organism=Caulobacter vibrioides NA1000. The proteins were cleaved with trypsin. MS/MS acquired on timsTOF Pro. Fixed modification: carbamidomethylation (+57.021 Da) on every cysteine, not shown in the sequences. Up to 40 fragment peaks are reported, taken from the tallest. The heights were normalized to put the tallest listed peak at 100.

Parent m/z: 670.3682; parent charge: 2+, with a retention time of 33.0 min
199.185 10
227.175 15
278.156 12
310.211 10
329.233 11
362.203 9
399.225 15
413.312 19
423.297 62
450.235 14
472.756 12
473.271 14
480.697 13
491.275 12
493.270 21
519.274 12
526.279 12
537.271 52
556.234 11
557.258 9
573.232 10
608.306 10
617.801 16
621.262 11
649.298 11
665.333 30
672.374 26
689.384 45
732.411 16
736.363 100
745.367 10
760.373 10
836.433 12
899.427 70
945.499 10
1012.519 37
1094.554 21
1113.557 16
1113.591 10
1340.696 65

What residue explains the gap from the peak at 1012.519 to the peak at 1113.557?
The step is 101.038; threonine (T) has residue mass 101.048 and matches it.

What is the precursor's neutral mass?
Subtract 1.00728 from the m/z and multiply the result by 2: 1338.722 Da.

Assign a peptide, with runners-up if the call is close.
LLTLYAQTM[Oxidation]AAK (prob. 99%)

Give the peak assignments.
| m/z | ion |
|---|---|
| 537.27 | y5 |
| 665.33 | y6 |
| 736.36 | y7 |
| 899.43 | y8 |
| 1012.52 | y9 |
| 1113.56 | y10 |
| 227.18 | b2 |
| 473.27 | y5-CH4SO |
| 310.21 | b3-H2O |
| 423.30 | b4-H2O |

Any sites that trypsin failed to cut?
Zero missed sites.

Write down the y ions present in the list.
y5, y6, y7, y8, y9 and y10.

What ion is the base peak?
The m/z 736.363 peak is y7, meaning the last 7 residues (AQTMAAK), charge 1+.